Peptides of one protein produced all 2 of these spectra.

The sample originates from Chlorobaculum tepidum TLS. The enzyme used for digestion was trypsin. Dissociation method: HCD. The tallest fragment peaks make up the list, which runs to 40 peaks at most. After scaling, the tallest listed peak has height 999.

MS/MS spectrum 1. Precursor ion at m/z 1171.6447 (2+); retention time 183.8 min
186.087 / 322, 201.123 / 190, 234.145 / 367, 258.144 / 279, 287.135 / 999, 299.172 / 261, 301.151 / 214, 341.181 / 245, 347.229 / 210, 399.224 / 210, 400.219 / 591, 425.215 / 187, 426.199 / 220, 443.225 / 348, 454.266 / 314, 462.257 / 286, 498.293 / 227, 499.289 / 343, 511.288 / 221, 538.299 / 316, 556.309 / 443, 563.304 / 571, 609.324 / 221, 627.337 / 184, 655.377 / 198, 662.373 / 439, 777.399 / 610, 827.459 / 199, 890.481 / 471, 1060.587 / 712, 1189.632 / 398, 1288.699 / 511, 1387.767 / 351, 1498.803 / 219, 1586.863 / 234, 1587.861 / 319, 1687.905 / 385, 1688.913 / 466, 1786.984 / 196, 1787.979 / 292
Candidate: GVTGQIVTAQVVEGLIDVTDISK
ID confidence: very high
Runners-up: n/a
Identified fragments: 186.087 = internal-GQ; 201.123 = internal-VT; 234.145 = y2; 258.144 = b3; 287.135 = internal-TGQ; 299.172 = internal-GQI; 301.151 = internal-TAQ; 347.229 = y3; 399.224 = internal-VEGL; 400.219 = internal-TGQI; 425.215 = b5-H2O; 426.199 = b5-NH3; 443.225 = b5; 462.257 = y4; 538.299 = b6-H2O; 556.309 = b6; 563.304 = y5; 655.377 = b7; 662.373 = y6; 777.399 = y7; 827.459 = b9; 890.481 = y8; 1060.587 = y10; 1189.632 = y11; 1288.699 = y12; 1387.767 = y13; 1498.803 = y14-NH3; 1586.863 = y15; 1587.861 = y15 iso1; 1687.905 = y16; 1688.913 = y16 iso1; 1786.984 = y17; 1787.979 = y17 iso1

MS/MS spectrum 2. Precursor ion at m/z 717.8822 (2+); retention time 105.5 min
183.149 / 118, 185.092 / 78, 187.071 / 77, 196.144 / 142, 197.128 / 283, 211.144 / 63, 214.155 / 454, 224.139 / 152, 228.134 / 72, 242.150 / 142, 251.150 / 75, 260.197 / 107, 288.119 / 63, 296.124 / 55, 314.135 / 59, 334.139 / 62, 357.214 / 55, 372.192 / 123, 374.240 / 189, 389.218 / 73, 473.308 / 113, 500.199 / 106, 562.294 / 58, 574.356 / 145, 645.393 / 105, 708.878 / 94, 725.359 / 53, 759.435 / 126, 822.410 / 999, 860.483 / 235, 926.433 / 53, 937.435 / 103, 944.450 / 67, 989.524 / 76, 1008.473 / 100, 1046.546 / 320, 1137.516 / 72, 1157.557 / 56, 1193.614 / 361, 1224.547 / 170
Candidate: QLFGETNATVNLK
ID confidence: very high
Runners-up: n/a
Identified fragments: 187.071 = internal-GE; 214.155 = a2; 224.139 = b2-H2O; 228.134 = internal-NL; 242.150 = b2; 260.197 = y2; 288.119 = internal-GET; 334.139 = internal-FGE; 357.214 = y3-NH3; 372.192 = b3-NH3; 374.240 = y3; 389.218 = b3; 473.308 = y4; 574.356 = y5; 645.393 = y6; 708.878 = parent-H2O++; 759.435 = y7; 860.483 = y8; 944.450 = b9-H2O; 989.524 = y9; 1046.546 = y10; 1157.557 = b11-H2O; 1193.614 = y11

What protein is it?
Triosephosphate isomerase (tpiA, Q8KCH7).

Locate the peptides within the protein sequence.
QLFGETNATVNLK (96-108), GVTGQIVTAQVVEGLIDVTDISK (133-155).

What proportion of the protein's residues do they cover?
Of 245 residues, they cover 36 (15%).